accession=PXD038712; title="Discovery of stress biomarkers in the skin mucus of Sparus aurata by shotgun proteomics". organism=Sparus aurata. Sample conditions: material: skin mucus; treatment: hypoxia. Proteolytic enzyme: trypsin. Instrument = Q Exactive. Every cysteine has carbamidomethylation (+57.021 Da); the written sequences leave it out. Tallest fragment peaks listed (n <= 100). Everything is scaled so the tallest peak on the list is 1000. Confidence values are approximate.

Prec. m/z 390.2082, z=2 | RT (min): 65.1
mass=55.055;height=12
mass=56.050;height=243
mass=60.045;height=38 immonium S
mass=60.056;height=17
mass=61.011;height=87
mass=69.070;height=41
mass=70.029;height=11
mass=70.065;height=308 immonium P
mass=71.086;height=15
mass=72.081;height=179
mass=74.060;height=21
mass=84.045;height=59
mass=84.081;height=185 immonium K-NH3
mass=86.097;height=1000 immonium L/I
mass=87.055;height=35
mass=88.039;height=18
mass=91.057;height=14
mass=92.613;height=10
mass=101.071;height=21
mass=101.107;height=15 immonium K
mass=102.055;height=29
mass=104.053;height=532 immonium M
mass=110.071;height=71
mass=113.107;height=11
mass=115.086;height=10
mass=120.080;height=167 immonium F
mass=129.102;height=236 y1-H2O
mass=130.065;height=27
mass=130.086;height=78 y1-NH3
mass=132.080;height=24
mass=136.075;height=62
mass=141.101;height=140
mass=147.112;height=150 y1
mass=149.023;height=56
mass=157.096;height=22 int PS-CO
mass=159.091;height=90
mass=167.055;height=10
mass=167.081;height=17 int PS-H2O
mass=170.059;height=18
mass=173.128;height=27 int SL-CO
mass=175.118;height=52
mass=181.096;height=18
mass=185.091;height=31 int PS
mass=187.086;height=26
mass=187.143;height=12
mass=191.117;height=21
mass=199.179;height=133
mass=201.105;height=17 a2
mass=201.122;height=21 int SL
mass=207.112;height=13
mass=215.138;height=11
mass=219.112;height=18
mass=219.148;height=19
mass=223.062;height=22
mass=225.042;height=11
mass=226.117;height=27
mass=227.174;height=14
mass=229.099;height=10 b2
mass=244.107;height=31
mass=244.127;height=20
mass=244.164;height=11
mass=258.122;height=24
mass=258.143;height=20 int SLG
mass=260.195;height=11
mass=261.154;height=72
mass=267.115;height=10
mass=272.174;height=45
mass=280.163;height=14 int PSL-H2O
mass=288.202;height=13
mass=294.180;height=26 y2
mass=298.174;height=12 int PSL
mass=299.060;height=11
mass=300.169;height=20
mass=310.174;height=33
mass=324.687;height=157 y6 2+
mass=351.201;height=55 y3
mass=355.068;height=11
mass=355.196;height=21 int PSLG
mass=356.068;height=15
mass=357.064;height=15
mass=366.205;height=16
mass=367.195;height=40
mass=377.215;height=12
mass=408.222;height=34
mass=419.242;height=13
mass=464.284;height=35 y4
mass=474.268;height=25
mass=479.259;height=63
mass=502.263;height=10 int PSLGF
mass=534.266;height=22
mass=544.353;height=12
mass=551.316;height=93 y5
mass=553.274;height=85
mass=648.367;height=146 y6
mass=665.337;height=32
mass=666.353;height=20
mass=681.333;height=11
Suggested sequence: MPSLGFK
How sure: near certain
Error: -3.7 ppm
Share of listed intensity explained: 58%
Bonds covered: 6 of 6
Protein: AHNAK nucleoprotein (AHNAK, A0A671VWS5)
Location: 1272-1278
Neutral mass: 778.402 Da
Order not shown by the fragments: none